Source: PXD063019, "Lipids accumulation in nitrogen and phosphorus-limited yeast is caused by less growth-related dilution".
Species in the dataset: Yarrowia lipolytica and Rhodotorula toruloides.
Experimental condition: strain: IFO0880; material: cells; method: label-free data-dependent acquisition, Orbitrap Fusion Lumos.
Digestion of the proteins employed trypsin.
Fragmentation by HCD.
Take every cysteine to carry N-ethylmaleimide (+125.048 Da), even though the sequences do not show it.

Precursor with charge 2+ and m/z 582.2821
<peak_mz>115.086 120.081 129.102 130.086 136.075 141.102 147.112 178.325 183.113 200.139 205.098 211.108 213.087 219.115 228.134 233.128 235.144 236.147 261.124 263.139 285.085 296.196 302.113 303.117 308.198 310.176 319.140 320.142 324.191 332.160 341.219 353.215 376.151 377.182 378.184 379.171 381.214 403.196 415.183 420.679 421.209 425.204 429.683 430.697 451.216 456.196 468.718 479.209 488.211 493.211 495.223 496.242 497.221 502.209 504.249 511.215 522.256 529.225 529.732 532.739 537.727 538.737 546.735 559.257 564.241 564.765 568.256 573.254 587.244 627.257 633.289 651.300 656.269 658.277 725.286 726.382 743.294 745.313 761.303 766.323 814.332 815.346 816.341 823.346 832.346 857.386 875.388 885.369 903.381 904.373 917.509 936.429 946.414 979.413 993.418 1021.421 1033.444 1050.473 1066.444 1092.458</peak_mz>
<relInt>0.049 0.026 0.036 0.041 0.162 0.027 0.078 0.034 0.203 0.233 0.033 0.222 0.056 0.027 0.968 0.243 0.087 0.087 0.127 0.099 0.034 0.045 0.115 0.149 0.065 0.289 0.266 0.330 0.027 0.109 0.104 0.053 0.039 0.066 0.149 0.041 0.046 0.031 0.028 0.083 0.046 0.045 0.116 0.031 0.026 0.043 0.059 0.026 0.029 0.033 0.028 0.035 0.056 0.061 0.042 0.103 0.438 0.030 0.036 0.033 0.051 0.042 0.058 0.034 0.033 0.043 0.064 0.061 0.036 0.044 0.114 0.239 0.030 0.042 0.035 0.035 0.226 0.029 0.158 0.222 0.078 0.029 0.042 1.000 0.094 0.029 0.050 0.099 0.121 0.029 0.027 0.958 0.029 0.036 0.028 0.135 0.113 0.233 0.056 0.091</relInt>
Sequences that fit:
1) LNLGDEPDYK [99%]
Modified residues: none; Monoisotopic mass: 1162.5506 Da; Share of listed intensity explained: 53%; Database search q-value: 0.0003
Assignments:
- y1, 147.112
- y2, 310.176
- y3, 425.204
- y4, 522.256
- y5, 651.300
- y6, 766.323
- y7, 823.346
- y8, 936.429
- y8++, 468.718
- y9, 1050.473
- b2, 228.134
- b3, 341.219
- y1-H2O, 129.102
- y1-NH3, 130.086
- y4-H2O, 504.249
- y5-H2O, 633.289
- y9-NH3, 1033.444
- b2-NH3, 211.108
- b3-NH3, 324.191
- b4-NH3, 381.214
- b5-NH3, 496.242
- a2, 200.139
- int PD, 213.087
- int PDY, 376.151
- int LGDE, 415.183
- imm. Y, 136.075